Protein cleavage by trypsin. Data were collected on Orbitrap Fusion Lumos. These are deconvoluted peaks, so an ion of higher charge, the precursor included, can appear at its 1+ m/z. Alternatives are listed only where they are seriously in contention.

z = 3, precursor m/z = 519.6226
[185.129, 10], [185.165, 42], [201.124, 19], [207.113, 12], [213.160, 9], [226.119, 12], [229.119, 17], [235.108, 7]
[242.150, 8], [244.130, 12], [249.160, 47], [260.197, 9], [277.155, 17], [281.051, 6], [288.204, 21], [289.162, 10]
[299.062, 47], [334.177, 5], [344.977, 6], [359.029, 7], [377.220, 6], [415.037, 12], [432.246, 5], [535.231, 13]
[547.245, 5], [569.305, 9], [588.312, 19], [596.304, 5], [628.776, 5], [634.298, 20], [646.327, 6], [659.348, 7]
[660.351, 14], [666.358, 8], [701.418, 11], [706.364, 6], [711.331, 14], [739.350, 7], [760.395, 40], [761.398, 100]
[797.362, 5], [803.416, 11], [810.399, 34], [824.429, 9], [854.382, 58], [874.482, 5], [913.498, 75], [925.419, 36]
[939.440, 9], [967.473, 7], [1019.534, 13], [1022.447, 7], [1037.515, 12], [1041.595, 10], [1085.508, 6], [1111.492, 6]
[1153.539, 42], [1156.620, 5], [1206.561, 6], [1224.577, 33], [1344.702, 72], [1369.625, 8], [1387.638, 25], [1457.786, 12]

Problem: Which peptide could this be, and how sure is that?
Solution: VISTDKPDSPTGVIK - near certain, 99%

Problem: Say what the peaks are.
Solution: a2 185.17, b2 213.16, y2 260.20, y7 701.42, y9 913.50, y10 1041.60, y11 1156.62, y13 1344.70, y14 1457.79

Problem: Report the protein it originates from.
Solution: SIT4-associating protein SAP190 (SAP190, P36123), residues 307 to 321.

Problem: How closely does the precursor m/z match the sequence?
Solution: m/z (calc) = 519.6225; error = +0.1 ppm.

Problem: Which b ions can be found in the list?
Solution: b2.